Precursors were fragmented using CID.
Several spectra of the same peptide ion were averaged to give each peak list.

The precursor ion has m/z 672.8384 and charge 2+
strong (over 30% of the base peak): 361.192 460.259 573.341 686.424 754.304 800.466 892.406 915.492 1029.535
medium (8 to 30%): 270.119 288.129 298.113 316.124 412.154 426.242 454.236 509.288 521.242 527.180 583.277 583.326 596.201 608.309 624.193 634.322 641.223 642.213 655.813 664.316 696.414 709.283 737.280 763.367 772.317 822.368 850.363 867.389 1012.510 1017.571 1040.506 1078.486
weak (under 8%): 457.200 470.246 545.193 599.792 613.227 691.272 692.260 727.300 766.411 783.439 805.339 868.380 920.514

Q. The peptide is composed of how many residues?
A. Number of residues: 10.

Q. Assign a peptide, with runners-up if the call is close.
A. EWNDNLIVWR, very strong

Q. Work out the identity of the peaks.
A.
mz,ion
1029.535,y8+
460.259,y3+
573.341,y4+
915.492,y7+
686.424,y5+
361.192,y2+
800.466,y6+
754.304,b6-H2O+
288.129,a2+
412.154,b3-H2O+
298.113,b2-H2O+
641.223,b5-H2O+
642.213,b5-NH3+
527.180,b4-H2O+
1012.510,y8-NH3+
316.124,b2+
772.317,b6+
867.389,b7-H2O+
664.316,precursor-NH3++
608.309,y9++
457.200,NDNL internal
868.380,b7-H2O+ iso1
599.792,y9-NH3++
783.439,y6-NH3+
545.193,b4+